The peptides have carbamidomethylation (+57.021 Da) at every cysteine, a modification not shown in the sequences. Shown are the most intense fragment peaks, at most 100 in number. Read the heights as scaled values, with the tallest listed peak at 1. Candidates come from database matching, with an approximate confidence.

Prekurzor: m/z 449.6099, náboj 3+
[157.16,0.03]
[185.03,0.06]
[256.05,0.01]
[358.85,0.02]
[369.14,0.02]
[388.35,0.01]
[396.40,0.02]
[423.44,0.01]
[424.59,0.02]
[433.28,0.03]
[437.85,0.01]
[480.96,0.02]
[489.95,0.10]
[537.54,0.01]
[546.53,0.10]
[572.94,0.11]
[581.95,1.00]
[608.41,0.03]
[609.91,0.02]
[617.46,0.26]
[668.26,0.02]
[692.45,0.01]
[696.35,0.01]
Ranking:
  LAALLQHEVKPK: almost certain, 99%
Chemical formula: C62H107N17O16
Calculated monoisotopic mass: 1345.8082 Da
Precursor error: -0.2 ppm
Bonds covered: 5 of 11
Measured neutral mass: 1345.808 Da
Labelled peaks: [(433.28, "y(7)++"), (489.95, "y(8)++"), (546.53, "y(9)++"), (581.95, "y(10)++"), (617.46, "y(11)++"), (185.03, "b(2)"), (572.94, "y(10)-H2O++"), (608.41, "y(11)-H2O++"), (157.16, "a(2)")]

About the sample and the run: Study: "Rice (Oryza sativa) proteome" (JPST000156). Organism of origin: Oryza sativa. Sample details: material: undifferentiated cultured cells; extract: tryptic digest. Digestion of the proteins employed trypsin. Analysis was carried out on LTQ Orbitrap. MS2 resolution: low (0.5 m/z tolerance).